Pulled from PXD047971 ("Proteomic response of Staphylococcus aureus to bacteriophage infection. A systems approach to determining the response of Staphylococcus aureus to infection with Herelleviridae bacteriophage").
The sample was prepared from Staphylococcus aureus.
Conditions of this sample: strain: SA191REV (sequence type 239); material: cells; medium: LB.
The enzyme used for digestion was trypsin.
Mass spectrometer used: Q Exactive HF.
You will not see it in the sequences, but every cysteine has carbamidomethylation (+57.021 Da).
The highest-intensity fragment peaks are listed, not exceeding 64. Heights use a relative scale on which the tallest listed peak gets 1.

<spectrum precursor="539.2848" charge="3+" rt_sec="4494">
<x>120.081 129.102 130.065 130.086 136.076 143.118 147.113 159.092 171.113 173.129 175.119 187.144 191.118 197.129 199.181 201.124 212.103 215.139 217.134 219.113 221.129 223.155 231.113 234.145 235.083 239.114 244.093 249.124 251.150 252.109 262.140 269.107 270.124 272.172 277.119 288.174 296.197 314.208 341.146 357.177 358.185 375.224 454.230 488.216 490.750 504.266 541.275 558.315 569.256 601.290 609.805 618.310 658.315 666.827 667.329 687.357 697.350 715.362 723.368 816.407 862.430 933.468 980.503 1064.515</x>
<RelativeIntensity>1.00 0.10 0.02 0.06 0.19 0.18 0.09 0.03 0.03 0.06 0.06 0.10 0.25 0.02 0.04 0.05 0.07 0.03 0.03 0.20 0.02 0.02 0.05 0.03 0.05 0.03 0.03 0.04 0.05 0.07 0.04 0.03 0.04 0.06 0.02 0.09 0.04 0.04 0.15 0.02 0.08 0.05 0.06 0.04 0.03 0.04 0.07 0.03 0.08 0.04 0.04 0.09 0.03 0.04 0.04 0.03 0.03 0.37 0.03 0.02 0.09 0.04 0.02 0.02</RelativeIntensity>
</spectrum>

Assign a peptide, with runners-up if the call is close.
GIINHTFEEFRPR
Assignment confidence: 99%

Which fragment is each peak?
immonium F	120.08
a2	143.12
y4++	288.17
y8++	541.28
y1	175.12
y2	272.17
y9++	609.81
y10++ isotope	667.33
y10++	666.83
y9-NH3++	601.29
b2	171.11
y11++	723.37
y10-NH3++	658.32
y4-NH3	558.32
y7++	490.75
y5-NH3	687.36
y7	980.50
y8-NH3	1064.52
y6-NH3	816.41